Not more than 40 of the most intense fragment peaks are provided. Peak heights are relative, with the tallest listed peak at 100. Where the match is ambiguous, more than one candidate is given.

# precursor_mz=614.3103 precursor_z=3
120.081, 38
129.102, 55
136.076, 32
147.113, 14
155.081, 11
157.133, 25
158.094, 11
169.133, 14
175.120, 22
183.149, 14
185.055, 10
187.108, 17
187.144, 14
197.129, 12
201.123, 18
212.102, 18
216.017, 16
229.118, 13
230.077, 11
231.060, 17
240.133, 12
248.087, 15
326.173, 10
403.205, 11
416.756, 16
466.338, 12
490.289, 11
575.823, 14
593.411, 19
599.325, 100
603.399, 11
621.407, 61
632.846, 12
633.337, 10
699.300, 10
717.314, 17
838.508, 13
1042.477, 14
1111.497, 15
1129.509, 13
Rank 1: SSDRPSSPLDSIPVNGGR
Posterior probability: 90%
Other contenders: none
Modified residues: none | Formula: C75H125N25O29 | Calculated mass: 1839.9075 Da | Precursor mass error: +0.9 ppm | Measured neutral mass: 1839.909 Da | Order not shown by the fragments: S1-S7, P8-D10, P13-V14, N15-G17
Interpreted peaks: 175.120 is y1, 403.205 is y4, 599.325 is y6, 717.314 is b7, 1042.477 is b10, 1129.509 is b11, 158.094 is y1-NH3, 699.300 is b7-H2O, 1111.497 is b11-H2O, 326.173 is int(PLD)

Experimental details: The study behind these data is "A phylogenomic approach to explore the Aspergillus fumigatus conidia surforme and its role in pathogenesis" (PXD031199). Experimental condition: material: conidial surface peptides (trypsin shaving); medium: potato dextrose agar. The proteins were cleaved with trypsin. Spectra from Q Exactive HF.